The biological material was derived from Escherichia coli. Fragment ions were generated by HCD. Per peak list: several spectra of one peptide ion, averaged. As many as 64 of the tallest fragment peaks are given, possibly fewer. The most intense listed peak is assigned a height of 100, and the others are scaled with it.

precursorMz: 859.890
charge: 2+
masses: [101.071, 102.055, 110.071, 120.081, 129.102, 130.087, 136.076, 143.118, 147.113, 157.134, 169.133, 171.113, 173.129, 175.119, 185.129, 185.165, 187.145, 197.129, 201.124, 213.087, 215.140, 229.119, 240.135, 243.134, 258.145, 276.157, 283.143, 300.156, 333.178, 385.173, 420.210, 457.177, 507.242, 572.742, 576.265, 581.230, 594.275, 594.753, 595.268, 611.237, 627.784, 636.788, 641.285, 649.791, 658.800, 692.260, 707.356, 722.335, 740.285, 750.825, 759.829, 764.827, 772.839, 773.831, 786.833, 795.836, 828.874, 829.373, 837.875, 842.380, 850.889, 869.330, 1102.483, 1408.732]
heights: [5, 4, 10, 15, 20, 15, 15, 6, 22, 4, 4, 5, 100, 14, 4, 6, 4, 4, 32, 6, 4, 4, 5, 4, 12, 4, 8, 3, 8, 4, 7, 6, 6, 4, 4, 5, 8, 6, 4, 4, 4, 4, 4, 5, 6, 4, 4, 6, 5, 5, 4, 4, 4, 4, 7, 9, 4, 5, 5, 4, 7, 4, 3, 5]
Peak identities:
- 147.11: y1 +K
- 276.16: y2 +E
- 333.18: y3 +G
- 420.21: y4 +S
- 507.24: y5 +S
- 594.28: y6 +S
- 707.36: y7 +L
- 1102.48: y10 +E(k)EV
- 658.80: y12 2+ +TL
- 759.83: y14 2+ +SD
- 201.12: b2 +SL
- 129.10: y1-H2O
- 130.09: y1-NH3
- 258.15: y2-H2O
- 576.27: y6-H2O
- 649.79: y12-H2O 2+
- 750.83: y14-H2O 2+
- 385.17: b4-H2O
- 173.13: a2
- 850.89: parent-H2O 2+
- 187.15: internal TL-CO
- 197.13: internal TL-H2O
- 215.14: internal TL
- 229.12: internal EV
- 102.06: Imm-E
- 595.27: y6 13C
Candidates: {"SLSDTLEEVLSSSGEK with a potassium ion in place of a proton (+37.956 Da) (unlocalised)": "99%"}
Protein's organism: Escherichia coli